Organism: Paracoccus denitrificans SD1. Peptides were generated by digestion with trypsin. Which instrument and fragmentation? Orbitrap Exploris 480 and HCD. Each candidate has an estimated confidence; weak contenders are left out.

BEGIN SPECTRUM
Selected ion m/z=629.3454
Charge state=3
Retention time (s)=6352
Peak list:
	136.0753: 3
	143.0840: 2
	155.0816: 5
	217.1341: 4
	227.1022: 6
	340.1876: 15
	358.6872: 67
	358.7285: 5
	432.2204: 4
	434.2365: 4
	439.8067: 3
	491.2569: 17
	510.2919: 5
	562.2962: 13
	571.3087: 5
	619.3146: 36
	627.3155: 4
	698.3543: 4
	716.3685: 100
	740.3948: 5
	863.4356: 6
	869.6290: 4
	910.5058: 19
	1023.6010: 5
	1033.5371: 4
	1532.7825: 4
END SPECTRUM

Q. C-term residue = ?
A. Arginine, written R.

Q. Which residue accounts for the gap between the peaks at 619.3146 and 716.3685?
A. The separation is 97.0539, consistent with proline (P) at residue mass 97.0528.

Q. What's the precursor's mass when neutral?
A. A neutral mass of 1885.014 Da follows from (m/z − 1.00728) × 3.

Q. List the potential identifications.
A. IGLPEIMVGIFPGAGGTTR
Reliability: 99%

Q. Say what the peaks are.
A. [(155.0816, "int PG"), (227.1022, "int PE"), (340.1876, "int LPE"), (358.6872, "y8++"), (432.2204, "y9++"), (434.2365, "y4+"), (491.2569, "y5+"), (510.2919, "b5+"), (562.2962, "y6+"), (619.3146, "y7+"), (627.3155, "int PEIMVG"), (698.3543, "y8-H2O+"), (716.3685, "y8+"), (863.4356, "y9+"), (910.5058, "b9+"), (1033.5371, "y11+")]